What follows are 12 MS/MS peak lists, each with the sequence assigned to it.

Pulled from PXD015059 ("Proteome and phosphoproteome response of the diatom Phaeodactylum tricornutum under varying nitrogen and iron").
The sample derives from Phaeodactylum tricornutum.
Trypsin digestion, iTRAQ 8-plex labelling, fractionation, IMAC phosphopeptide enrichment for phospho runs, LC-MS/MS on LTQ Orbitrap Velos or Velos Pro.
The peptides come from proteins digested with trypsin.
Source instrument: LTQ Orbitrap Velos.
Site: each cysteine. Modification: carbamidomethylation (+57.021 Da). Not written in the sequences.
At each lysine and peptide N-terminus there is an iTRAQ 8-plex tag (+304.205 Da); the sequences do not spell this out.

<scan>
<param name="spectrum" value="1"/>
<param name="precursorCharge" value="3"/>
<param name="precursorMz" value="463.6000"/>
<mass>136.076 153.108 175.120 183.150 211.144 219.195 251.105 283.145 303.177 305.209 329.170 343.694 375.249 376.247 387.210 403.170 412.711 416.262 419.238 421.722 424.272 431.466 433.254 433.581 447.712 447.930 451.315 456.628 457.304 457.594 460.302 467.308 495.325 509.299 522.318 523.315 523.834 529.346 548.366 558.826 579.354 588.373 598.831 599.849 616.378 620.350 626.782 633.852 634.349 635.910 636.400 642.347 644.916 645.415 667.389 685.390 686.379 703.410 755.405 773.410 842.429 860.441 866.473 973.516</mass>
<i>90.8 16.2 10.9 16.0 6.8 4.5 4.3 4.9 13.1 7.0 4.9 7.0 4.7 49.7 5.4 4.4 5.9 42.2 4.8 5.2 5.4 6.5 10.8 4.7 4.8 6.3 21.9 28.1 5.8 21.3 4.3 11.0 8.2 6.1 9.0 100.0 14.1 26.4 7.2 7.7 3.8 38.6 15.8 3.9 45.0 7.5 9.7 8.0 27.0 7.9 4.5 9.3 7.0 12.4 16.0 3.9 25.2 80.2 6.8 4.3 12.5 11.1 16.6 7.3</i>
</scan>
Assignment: AFYSSLIQR
Probability: 0.99
Other possibilities: none close
Elemental formula: C57[13C]7H101N16[15N]O17
Monoisotopic mass: 1387.7767 Da
Labelled peaks: 175.12 = y1 | 303.18 = y2 | 416.26 = y3 | 529.35 = y4 | 616.38 = y5 | 703.41 = y6 | 866.47 = y7 | 376.25 = b1 | 523.32 = b2 | 686.38 = b3 | 773.41 = b4 | 860.44 = b5 | 973.52 = b6 | 685.39 = y6-H2O | 343.69 = y6-NH3(2+) | 755.41 = b4-H2O | 842.43 = b5-H2O | 495.33 = a2 | 457.59 = precursor-H2O(3+) | 136.08 = imm. Y

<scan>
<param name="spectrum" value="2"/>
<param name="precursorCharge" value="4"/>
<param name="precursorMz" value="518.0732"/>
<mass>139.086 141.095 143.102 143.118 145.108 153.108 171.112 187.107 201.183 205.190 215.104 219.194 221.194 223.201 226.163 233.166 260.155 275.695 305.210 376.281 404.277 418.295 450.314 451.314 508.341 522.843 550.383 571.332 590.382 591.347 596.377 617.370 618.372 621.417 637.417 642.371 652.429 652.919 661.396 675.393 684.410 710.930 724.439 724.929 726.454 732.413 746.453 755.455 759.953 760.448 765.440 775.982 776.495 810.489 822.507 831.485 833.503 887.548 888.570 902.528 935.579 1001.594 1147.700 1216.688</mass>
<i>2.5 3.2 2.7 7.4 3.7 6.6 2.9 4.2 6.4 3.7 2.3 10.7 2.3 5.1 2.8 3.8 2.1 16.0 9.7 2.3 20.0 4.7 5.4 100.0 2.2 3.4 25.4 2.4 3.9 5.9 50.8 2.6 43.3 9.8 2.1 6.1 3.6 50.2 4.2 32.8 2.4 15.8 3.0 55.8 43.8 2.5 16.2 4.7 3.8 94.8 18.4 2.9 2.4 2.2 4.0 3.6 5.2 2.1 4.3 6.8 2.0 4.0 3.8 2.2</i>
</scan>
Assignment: VDVFIFRPAVAVK
Probability: 0.99
Other possibilities: none close
Elemental formula: C85[13C]14H161N23[15N]2O22
Monoisotopic mass: 2068.2658 Da
Labelled peaks: 451.31 = y1 | 226.16 = y1(2+) | 550.38 = y2 | 275.70 = y2(2+) | 621.42 = y3 | 888.57 = y6 | 522.84 = y7(2+) | 596.38 = y8(2+) | 652.92 = y9(2+) | 726.45 = y10(2+) | 775.98 = y11(2+) | 833.50 = y12(2+) | 404.28 = b1 | 618.37 = b3 | 765.44 = b4 | 591.35 = b7(2+) | 675.39 = b9(2+) | 724.93 = b10(2+) | 760.45 = b11(2+) | 376.28 = a1 | 590.38 = a3 | 143.12 = internal AV-CO | 171.11 = internal AV | 305.21 = intact tag

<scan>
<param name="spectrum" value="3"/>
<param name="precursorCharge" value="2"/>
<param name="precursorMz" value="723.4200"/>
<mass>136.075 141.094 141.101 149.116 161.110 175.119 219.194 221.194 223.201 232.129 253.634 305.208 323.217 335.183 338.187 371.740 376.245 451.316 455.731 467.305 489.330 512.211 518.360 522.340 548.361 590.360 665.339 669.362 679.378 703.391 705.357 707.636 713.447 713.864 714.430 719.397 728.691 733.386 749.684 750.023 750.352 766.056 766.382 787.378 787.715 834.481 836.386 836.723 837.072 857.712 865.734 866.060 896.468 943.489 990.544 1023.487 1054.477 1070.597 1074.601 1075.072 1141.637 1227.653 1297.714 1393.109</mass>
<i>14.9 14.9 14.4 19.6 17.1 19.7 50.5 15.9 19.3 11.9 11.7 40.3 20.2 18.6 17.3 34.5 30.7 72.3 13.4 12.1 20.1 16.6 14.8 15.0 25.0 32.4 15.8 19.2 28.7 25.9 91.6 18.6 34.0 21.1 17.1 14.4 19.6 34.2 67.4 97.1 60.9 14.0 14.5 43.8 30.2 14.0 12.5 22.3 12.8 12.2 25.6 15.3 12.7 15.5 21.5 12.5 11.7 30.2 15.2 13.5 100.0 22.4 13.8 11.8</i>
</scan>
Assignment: ALEDYVK
Probability: 0.90
Other possibilities: none close
Elemental formula: C52[13C]14H108N14[15N]2O19
Monoisotopic mass: 1444.8387 Da
Labelled peaks: 451.32 = y1 | 713.45 = y3 | 1070.60 = y6 | 376.25 = b1 | 489.33 = b2 | 896.47 = b5 | 136.08 = imm. Y

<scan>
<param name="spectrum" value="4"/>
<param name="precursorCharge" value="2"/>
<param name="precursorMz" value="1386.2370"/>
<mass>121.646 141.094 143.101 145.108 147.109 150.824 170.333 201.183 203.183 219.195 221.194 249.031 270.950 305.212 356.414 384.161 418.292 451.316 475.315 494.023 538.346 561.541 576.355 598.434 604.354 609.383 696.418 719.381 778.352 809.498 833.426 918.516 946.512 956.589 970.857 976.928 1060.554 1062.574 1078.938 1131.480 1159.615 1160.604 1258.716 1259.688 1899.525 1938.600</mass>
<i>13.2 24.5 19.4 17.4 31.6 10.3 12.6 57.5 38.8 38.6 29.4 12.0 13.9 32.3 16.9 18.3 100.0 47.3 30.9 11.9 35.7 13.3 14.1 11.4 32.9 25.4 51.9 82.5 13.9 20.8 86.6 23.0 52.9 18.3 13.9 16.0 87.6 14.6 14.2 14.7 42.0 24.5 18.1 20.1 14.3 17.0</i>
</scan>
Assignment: LGEDNINVVEGNEQFISASK
Probability: 0.99
Other possibilities: none close
Elemental formula: C106[13C]14H195N31[15N]2O41
Monoisotopic mass: 2770.4599 Da
Labelled peaks: 451.32 = y1 | 538.35 = y2 | 609.38 = y3 | 696.42 = y4 | 809.50 = y5 | 418.29 = b1 | 475.32 = b2 | 604.35 = b3 | 719.38 = b4 | 833.43 = b5 | 946.51 = b6 | 1060.55 = b7 | 1159.62 = b8 | 576.36 = a3 | 918.52 = a6 | 305.21 = intact tag

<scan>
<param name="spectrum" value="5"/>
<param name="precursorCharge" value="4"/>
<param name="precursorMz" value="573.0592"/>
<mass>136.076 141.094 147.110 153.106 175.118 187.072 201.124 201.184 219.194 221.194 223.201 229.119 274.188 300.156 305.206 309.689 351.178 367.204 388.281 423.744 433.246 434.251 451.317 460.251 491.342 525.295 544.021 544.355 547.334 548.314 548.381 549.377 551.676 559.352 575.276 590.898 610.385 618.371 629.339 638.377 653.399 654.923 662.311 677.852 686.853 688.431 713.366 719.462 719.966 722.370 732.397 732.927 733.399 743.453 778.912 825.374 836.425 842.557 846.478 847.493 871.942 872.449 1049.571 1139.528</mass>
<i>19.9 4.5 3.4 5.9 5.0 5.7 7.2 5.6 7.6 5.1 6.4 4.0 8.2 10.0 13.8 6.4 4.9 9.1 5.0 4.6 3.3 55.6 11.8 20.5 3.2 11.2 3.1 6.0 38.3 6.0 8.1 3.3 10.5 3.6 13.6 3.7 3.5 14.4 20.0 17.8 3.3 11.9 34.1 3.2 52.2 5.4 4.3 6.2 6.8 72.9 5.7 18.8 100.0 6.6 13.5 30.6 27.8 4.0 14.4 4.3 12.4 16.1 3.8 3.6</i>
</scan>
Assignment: EIADIADKYSDGEVR
Probability: 0.99
Other possibilities: none close
Elemental formula: C85[13C]14H161N25[15N]2O34
Monoisotopic mass: 2288.2110 Da
Labelled peaks: 175.12 = y1 | 274.19 = y2 | 460.25 = y4 | 575.28 = y5 | 662.31 = y6 | 825.37 = y7 | 629.34 = y8(2+) | 686.85 = y9(2+) | 722.37 = y10(2+) | 778.91 = y11(2+) | 836.43 = y12(2+) | 871.94 = y13(2+) | 434.25 = b1 | 547.33 = b2 | 618.37 = b3 | 733.40 = b4 | 846.48 = b5 | 732.93 = b8(2+) | 677.85 = y9-H2O(2+) | 713.37 = y10-H2O(2+) | 187.07 = internal AD | 201.12 = internal DI-CO | 229.12 = internal DI | 300.16 = internal IAD | 136.08 = imm. Y | 872.45 = y13(2+) isotope

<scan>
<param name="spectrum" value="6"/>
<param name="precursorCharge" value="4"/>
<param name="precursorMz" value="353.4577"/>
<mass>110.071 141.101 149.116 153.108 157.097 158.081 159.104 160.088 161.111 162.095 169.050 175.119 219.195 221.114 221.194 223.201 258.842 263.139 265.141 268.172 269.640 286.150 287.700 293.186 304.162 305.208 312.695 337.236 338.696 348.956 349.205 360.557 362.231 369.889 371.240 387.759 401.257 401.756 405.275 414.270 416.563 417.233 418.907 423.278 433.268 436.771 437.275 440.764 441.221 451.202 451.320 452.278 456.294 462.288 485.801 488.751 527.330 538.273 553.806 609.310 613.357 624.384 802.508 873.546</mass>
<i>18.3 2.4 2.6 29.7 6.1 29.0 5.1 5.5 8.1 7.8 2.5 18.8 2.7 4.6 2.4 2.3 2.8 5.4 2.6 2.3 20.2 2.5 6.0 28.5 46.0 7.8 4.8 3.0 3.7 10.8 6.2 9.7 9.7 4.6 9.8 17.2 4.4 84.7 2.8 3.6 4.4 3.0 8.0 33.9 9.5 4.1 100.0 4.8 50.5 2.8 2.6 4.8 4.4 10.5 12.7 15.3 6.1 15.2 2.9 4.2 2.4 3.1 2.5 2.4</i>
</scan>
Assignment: IRVEAPHER
Probability: 0.99
Other possibilities: none close
Elemental formula: C54[13C]7H103N20[15N]O17
Monoisotopic mass: 1409.8046 Da
Labelled peaks: 175.12 = y1 | 304.16 = y2 | 441.22 = y3 | 221.11 = y3(2+) | 538.27 = y4 | 269.64 = y4(2+) | 609.31 = y5 | 287.70 = b2(2+) | 337.24 = b3(2+) | 802.51 = b4 | 401.76 = b4(2+) | 873.55 = b5 | 437.28 = b5(2+) | 485.80 = b6(2+) | 369.89 = b7(3+) | 286.15 = y2-H2O | 488.75 = y8-NH3(2+) | 348.96 = precursor-H2O(4+) | 349.21 = precursor-NH3(4+) | 110.07 = imm. H

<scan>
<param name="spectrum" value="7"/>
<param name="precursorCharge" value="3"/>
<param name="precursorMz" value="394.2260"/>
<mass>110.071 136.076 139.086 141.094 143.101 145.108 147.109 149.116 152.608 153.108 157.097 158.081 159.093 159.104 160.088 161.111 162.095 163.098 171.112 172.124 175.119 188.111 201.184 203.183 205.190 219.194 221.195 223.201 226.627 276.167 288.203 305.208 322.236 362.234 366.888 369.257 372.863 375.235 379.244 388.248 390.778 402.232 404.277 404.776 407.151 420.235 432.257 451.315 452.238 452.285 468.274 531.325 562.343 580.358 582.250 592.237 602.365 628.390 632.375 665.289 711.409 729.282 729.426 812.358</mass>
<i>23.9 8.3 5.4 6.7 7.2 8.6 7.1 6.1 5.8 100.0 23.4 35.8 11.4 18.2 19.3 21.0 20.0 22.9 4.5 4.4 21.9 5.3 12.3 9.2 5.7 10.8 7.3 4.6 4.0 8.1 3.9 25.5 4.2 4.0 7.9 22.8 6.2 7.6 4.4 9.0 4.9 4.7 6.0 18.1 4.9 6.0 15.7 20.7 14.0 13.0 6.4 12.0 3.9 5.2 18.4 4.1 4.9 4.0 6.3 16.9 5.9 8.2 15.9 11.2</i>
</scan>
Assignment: M[Oxidation]PTVSGLR
Probability: 0.90
Other possibilities: none close
Elemental formula: C43[13C]7H89N14[15N]O15S
Monoisotopic mass: 1179.6588 Da
Labelled peaks: 175.12 = y1 | 288.20 = y2 | 432.26 = y4 | 531.33 = y5 | 632.38 = y6 | 729.43 = y7 | 711.41 = y7-H2O

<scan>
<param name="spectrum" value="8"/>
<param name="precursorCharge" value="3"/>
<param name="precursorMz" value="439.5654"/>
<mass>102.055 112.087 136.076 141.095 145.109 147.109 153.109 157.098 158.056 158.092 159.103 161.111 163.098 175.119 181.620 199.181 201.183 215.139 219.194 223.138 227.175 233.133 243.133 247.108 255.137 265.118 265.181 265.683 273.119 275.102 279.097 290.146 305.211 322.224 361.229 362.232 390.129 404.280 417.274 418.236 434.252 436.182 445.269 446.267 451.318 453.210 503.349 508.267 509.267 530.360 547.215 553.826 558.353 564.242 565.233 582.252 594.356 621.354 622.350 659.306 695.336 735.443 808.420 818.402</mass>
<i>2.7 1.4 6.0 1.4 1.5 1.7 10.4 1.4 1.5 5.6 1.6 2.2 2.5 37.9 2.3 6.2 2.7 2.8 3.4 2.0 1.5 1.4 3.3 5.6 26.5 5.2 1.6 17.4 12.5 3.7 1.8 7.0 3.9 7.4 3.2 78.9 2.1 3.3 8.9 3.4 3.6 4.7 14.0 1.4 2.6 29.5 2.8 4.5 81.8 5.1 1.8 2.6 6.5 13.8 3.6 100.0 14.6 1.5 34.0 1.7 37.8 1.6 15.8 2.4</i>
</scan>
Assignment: GM[Oxidation]LIEYDR
Probability: 0.99
Other possibilities: none close
Elemental formula: C50[13C]7H93N14[15N]O18S
Monoisotopic mass: 1315.6749 Da
Labelled peaks: 175.12 = y1 | 290.15 = y2 | 453.21 = y3 | 582.25 = y4 | 695.34 = y5 | 808.42 = y6 | 362.23 = b1 | 509.27 = b2 | 622.35 = b3 | 735.44 = b4 | 158.09 = y1-NH3 | 273.12 = y2-NH3 | 436.18 = y3-NH3 | 564.24 = y4-H2O | 445.27 = b2-CH4SO | 558.35 = b3-CH4SO | 594.36 = a3 | 418.24 = precursor-CH4SO(3+) | 199.18 = internal LI-CO | 215.14 = internal IE-CO | 227.18 = internal LI | 243.13 = internal IE | 279.10 = internal YD | 102.06 = imm. E | 112.09 = imm. R-NH3 | 136.08 = imm. Y | 305.21 = intact tag

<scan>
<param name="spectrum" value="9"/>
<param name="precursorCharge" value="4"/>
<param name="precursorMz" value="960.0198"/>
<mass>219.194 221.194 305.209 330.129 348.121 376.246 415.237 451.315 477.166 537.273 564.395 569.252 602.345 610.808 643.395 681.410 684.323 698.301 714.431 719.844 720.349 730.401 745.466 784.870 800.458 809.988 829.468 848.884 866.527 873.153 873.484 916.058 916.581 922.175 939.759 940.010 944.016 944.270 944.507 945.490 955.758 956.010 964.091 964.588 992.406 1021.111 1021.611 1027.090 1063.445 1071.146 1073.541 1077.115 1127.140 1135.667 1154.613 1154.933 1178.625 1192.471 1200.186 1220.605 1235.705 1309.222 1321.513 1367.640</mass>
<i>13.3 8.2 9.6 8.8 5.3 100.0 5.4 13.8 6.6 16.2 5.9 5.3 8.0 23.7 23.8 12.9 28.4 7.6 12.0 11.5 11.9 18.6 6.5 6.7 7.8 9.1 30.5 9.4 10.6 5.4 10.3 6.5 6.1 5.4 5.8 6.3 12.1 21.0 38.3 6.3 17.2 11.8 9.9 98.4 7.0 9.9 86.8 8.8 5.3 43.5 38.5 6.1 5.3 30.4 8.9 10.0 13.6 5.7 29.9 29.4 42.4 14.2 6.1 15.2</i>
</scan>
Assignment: APEQVDEFM[Oxidation]AEEVNPVLEQHKDLLK
Probability: 0.99
Other possibilities: none close
Elemental formula: C149[13C]21H274N41[15N]3O53S
Monoisotopic mass: 3836.0434 Da
Labelled peaks: 451.32 = y1 | 564.40 = y2 | 745.47 = y7(2+) | 809.99 = y8(2+) | 866.53 = y9(2+) | 916.06 = y10(2+) | 964.59 = y11(2+) | 643.40 = y11(3+) | 1021.61 = y12(2+) | 681.41 = y12(3+) | 1071.15 = y13(2+) | 714.43 = y13(3+) | 1135.67 = y14(2+) | 1200.19 = y15(2+) | 800.46 = y15(3+) | 1235.71 = y16(2+) | 1309.22 = y17(2+) | 873.15 = y17(3+) | 922.18 = y18(3+) | 1154.61 = y24(3+) | 376.25 = b1 | 602.35 = b3 | 730.40 = b4 | 829.47 = b5 | 1073.54 = b7 | 1220.61 = b8 | 1367.64 = b9 | 944.02 = precursor-CH4SO(4+) | 955.76 = precursor-NH3(4+) | 330.13 = internal AEE | 348.12 = internal M[Oxidation]AE | 477.17 = internal M[Oxidation]AEE | 569.25 = internal PEQVD | 698.30 = internal PEQVDE | 305.21 = intact tag | 873.48 = y17(3+) isotope | 944.27 = precursor-CH4SO(4+) isotope | 956.01 = precursor-NH3(4+) isotope

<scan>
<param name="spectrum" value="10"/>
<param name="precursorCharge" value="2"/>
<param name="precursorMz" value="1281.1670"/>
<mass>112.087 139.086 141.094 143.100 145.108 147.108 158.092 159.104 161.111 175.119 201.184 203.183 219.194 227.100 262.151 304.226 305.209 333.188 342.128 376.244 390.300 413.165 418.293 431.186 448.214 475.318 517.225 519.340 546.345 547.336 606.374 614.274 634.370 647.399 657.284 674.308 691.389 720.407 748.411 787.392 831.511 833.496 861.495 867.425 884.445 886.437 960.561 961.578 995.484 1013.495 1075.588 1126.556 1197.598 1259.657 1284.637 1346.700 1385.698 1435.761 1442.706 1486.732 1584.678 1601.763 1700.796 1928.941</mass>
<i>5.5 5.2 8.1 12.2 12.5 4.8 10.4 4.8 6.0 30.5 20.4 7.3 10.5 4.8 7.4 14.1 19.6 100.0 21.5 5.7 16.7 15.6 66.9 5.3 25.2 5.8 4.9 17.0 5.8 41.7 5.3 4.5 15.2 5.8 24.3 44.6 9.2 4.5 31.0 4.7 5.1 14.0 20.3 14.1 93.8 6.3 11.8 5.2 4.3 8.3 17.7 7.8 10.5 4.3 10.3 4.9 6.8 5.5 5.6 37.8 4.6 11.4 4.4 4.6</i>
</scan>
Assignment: LESGGLVDTTSALEPLPEDASR
Probability: 0.99
Other possibilities: none close
Elemental formula: C102[13C]7H181N28[15N]O41
Monoisotopic mass: 2560.3175 Da
Labelled peaks: 175.12 = y1 | 262.15 = y2 | 333.19 = y3 | 448.21 = y4 | 674.31 = y6 | 787.39 = y7 | 884.45 = y8 | 1013.50 = y9 | 1126.56 = y10 | 1197.60 = y11 | 1284.64 = y12 | 1385.70 = y13 | 1486.73 = y14 | 1601.76 = y15 | 418.29 = b1 | 547.34 = b2 | 634.37 = b3 | 691.39 = b4 | 748.41 = b5 | 861.50 = b6 | 960.56 = b7 | 1075.59 = b8 | 1435.76 = b12 | 158.09 = y1-NH3 | 431.19 = y4-NH3 | 657.28 = y6-NH3 | 867.43 = y8-NH3 | 995.48 = y9-H2O | 1259.66 = b10-H2O | 1346.70 = b11-H2O | 390.30 = a1 | 519.34 = a2 | 606.37 = a3 | 833.50 = a6 | 227.10 = internal EP | 342.13 = internal PED | 413.17 = internal PEDA | 112.09 = imm. R-NH3 | 305.21 = intact tag

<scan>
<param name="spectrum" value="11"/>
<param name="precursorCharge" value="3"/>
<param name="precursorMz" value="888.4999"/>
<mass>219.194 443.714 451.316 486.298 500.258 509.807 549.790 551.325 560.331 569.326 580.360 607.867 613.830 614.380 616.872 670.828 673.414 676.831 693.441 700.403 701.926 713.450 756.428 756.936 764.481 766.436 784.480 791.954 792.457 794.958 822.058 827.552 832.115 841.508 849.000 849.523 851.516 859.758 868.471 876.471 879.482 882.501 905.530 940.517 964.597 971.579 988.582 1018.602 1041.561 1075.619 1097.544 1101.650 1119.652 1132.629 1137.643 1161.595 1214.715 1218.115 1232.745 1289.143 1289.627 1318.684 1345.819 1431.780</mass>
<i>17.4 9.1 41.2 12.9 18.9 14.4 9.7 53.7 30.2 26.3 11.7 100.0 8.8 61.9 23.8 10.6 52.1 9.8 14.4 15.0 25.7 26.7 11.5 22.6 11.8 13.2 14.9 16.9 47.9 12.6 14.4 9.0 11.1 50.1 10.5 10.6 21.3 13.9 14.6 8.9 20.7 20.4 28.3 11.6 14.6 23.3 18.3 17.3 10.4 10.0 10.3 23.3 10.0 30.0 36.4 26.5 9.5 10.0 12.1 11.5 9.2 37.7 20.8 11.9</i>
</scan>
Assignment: SADLTILTLLGEGSFGAVYK
Probability: 0.90
Other possibilities: none close
Elemental formula: C108[13C]14H199N27[15N]2O36
Monoisotopic mass: 2662.5043 Da
Labelled peaks: 451.32 = y1 | 614.38 = y2 | 713.45 = y3 | 784.48 = y4 | 841.51 = y5 | 988.58 = y6 | 1075.62 = y7 | 1132.63 = y8 | 1318.68 = y10 | 1431.78 = y11 | 905.53 = b6 | 1018.60 = b7 | 1119.65 = b8 | 1232.75 = b9 | 1345.82 = b10 | 1101.65 = b8-H2O | 1214.72 = b9-H2O | 882.50 = precursor-H2O(3+)

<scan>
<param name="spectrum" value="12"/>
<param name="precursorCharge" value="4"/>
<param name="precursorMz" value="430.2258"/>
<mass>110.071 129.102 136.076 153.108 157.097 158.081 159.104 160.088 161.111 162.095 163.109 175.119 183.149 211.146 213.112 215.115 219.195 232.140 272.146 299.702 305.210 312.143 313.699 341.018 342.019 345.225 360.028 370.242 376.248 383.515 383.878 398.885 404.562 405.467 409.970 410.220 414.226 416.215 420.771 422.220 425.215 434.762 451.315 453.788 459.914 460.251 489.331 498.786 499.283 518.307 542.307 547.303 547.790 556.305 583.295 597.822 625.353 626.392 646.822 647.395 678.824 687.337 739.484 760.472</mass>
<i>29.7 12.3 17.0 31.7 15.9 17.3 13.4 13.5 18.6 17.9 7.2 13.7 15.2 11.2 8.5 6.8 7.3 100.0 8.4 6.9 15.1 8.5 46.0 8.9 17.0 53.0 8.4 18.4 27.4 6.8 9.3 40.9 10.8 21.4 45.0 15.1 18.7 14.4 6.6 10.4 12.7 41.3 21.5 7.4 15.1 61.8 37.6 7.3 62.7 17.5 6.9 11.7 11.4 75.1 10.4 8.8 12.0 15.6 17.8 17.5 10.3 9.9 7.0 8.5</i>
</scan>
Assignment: ALHLEENM[Oxidation]DIGR
Probability: 0.99
Other possibilities: none close
Elemental formula: C65[13C]7H120N21[15N]O24S
Monoisotopic mass: 1716.8772 Da
Labelled peaks: 175.12 = y1 | 232.14 = y2 | 345.23 = y3 | 460.25 = y4 | 376.25 = b1 | 489.33 = b2 | 626.39 = b3 | 313.70 = b3(2+) | 739.48 = b4 | 370.24 = b4(2+) | 434.76 = b5(2+) | 499.28 = b6(2+) | 556.31 = b7(2+) | 687.34 = b9(2+) | 215.12 = y2-NH3 | 547.30 = b7-H2O(2+) | 547.79 = b7-NH3(2+) | 678.82 = b9-NH3(2+) | 414.23 = precursor-CH4SO(4+) | 110.07 = imm. H | 305.21 = intact tag